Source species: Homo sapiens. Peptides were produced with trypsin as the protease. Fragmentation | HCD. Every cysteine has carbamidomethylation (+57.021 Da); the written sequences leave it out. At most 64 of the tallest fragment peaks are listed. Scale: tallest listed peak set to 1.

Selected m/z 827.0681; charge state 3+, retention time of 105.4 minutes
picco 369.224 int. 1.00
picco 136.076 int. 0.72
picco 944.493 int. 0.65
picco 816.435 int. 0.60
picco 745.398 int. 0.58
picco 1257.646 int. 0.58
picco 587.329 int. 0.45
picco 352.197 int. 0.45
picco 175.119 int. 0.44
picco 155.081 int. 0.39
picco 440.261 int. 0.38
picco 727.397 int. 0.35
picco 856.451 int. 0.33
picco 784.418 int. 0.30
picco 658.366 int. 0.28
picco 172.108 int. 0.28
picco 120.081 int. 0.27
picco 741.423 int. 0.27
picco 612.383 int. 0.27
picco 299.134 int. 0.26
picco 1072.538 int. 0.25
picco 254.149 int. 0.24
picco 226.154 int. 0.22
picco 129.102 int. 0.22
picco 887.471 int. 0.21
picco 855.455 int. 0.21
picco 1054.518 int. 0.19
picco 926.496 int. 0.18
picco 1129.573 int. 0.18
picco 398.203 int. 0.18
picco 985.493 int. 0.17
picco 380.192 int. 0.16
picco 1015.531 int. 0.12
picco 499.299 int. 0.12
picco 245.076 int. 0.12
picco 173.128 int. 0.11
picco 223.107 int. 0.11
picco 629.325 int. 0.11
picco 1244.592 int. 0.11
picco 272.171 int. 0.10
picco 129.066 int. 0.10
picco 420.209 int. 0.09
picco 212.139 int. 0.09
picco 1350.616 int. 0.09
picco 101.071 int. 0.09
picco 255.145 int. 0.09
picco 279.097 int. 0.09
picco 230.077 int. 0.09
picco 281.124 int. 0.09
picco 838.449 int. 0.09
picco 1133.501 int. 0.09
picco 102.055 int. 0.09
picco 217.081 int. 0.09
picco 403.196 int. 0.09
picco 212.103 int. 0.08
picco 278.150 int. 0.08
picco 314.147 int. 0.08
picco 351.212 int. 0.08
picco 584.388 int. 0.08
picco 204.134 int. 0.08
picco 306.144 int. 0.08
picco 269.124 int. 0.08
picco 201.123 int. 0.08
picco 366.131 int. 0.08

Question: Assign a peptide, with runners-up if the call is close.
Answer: TRQLLEDESYDGGAGAASAFAPPR 0.99

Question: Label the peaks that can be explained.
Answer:
ion	m/z
Q immonium	101.071
E immonium	102.055
F immonium	120.081
int. GA	129.066
Y immonium	136.076
y1	175.119
int. ES	217.081
int. DGG	230.077
int. ED	245.076
y2-NH3	255.145
y2	272.171
int. YD	279.097
int. SAF	306.144
y3-H2O	351.212
y3-NH3	352.197
int. SYD	366.131
y3	369.224
y4	440.261
b4	499.299
a5	584.388
y5	587.329
b5	612.383
y6	658.366
b6	741.423
y7	745.398
y8	816.435
b7	856.451
y9	887.471
y10	944.493
b8	985.493
y11	1015.531
b9-H2O	1054.518
y13	1129.573
y14	1244.592
b11	1350.616